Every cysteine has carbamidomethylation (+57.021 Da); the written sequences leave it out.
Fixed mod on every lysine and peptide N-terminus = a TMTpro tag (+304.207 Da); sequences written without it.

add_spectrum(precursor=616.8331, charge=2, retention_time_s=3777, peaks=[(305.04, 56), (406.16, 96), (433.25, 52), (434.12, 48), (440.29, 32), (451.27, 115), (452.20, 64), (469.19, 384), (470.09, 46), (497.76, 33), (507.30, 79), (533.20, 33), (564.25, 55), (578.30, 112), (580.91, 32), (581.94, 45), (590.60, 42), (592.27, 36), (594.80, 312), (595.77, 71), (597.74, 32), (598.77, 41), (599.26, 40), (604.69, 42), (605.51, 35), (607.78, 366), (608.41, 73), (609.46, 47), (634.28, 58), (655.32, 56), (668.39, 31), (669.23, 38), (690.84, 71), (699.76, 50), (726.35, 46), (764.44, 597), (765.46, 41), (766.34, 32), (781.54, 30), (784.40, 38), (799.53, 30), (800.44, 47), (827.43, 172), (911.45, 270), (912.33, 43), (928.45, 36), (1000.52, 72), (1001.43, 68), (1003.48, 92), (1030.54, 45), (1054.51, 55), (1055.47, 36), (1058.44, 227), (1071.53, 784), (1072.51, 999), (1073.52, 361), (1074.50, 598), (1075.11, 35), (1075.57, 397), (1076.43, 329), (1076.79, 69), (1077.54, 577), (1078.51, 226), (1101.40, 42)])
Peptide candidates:
#1 TTAGEFFR (prob. 99%)
Mods: only the fixed ones
Theoretical neutral mass: 1231.6522 Da
Precursor mass error: -0.4 ppm
Share of listed intensity explained: 30%
Bond coverage: 6 of 7
Organism: Streptomyces formicae
Precursor neutral mass: 1231.652 Da
Assigned peaks: 469.19 -> y3, 655.32 -> y5, 726.35 -> y6, 827.43 -> y7, 406.16 -> b1, 507.30 -> b2, 578.30 -> b3, 764.44 -> b5, 911.45 -> b6, 1058.44 -> b7, 451.27 -> y3-H2O, 1030.54 -> a7, 607.78 -> precursor-H2O^2, 470.09 -> y3+i, 765.46 -> b5+i, 912.33 -> b6+i

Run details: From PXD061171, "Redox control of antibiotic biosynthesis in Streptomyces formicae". The sample was sourced from Streptomyces formicae. Conditions of this sample: material: whole-cell biomass; medium: SFM agar; time: 5 days growth. Proteins were proteolysed with trypsin. Recorded with CID fragmentation (instrument: Orbitrap Eclipse). Expect fragment mass errors of up to 0.5 m/z.